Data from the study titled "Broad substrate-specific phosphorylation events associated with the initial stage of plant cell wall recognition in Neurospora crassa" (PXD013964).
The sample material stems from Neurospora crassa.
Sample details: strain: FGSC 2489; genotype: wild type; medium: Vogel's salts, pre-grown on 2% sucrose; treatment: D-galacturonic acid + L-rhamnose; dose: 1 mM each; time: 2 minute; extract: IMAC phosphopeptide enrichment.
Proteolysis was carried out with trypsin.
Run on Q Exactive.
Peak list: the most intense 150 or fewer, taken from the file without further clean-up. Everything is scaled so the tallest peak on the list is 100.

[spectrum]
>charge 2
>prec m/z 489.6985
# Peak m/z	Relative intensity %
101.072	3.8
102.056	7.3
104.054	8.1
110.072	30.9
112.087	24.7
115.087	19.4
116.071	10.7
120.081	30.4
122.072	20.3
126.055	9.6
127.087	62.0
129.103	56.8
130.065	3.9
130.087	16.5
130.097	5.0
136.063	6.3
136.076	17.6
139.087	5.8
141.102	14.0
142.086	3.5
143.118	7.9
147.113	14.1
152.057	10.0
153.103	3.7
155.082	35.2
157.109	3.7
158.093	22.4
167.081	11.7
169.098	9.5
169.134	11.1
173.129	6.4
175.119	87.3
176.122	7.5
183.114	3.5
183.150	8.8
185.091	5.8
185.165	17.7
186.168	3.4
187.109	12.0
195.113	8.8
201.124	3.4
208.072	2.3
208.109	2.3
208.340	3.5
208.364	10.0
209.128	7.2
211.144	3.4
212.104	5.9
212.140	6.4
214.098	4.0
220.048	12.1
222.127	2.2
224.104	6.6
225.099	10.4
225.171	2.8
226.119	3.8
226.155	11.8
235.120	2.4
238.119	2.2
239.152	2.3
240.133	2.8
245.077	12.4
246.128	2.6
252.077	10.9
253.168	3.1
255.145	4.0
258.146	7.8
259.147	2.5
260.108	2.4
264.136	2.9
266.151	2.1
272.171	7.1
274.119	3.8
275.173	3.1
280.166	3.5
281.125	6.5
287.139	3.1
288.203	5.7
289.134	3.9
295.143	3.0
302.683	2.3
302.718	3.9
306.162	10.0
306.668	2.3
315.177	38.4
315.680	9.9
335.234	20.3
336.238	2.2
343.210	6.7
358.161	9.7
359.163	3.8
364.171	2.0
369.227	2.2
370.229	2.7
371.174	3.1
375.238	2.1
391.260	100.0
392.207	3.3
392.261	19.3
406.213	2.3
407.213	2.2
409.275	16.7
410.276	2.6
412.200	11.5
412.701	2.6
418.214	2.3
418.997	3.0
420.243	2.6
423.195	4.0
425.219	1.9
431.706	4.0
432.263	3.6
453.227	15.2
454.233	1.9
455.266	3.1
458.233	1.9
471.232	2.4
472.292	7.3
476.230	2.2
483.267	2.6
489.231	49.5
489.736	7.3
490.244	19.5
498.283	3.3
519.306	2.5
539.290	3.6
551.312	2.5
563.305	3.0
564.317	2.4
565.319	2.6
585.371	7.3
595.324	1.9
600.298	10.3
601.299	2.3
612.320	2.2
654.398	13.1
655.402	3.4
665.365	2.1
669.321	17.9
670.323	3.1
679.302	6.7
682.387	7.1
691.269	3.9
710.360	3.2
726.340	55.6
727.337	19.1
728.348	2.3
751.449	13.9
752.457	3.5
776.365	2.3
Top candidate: GPGS[Phospho]FFMR
Confidence: high
Modifications: phosphorylation on S4 | Chemical formula: C41H60N11O13PS | Calculated mass: 977.3830 Da | Bond coverage: 6 of 7 | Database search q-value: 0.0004 | From protein: RING-type E3 ubiquitin transferase (NCU05314, Q7S8M0) | Residues: 85-92 | Neutral mass: 977.382 Da
Interpreted peaks: 175.119 is y1+ +R | 306.162 is y2+ +M | 453.227 is y3+ +F | 600.298 is y4+ +F | 155.082 is b2+ +GP | 212.104 is b3+ +G | 157.109 is y1-H2O+ | 158.093 is y1-NH3+ | 289.134 is y2-NH3+ | 669.321 is y5-H3PO4+ | 726.340 is y6-H3PO4+ | 412.200 is y7-H3PO4++ | 281.125 is b4-H3PO4+ | 127.087 is a2+ | 104.054 is imm M | 112.087 is imm R-NH3 | 120.081 is imm F | 176.122 is y1+ 13C | 412.701 is y7-H3PO4++ 13C | 454.233 is y3+ 13C | 601.299 is y4+ 13C | 670.323 is y5-H3PO4+ 13C | 727.337 is y6-H3PO4+ 13C